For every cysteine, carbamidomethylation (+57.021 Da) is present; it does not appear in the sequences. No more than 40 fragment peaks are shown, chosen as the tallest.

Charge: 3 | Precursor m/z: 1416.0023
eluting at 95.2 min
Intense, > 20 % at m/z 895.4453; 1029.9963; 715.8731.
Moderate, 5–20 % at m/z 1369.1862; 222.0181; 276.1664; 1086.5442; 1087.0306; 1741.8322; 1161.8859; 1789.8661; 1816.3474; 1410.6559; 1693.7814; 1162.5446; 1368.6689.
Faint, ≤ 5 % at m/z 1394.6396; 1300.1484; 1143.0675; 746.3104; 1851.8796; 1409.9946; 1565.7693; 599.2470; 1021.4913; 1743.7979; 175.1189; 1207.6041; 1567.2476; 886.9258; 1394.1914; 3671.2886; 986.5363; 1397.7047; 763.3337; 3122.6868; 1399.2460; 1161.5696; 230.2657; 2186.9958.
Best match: SNTGGQAFPQCVFDHWQILPGDPFDNSSRPSQVVAETR with an M+1 precursor
Match probability: 0.90
Next best: -
Modifications: only the fixed ones; Molecular formula: C185H274N54O60S; Explained intensity: 70%; Bond coverage: 12 of 37; Protein's organism: Homo sapiens; Precursor neutral mass: 4244.985 Da (M+1 peak)
Annotation:
- 175.12: y1 +R
- 276.17: y2 +T
- 986.54: y9
- 715.87: y13^2+
- 1789.87: y16 +PFD
- 895.45: y16^2+
- 1030.00: y19^2+ +PGD
- 1086.54: y20^2+ +L
- 1143.07: y21^2+ +I
- 1300.15: y23^2+ +WQ
- 1368.67: y24^2+ +H
- 1741.83: y30^2+
- 763.33: b8
- 1394.64: b13
- 2187.00: b19
- 886.93: y16-NH3^2+
- 1021.49: y19-NH3^2+
- 599.25: b7-NH3
- 746.31: b8-NH3
- 1162.54: b21-NH3^2+
- 1409.99: precursor-NH3^3+

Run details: The analysed material came from Homo sapiens. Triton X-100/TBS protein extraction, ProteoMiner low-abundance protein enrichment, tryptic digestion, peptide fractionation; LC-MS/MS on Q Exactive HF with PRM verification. Proteolysis: trypsin. Acquired with HCD fragmentation.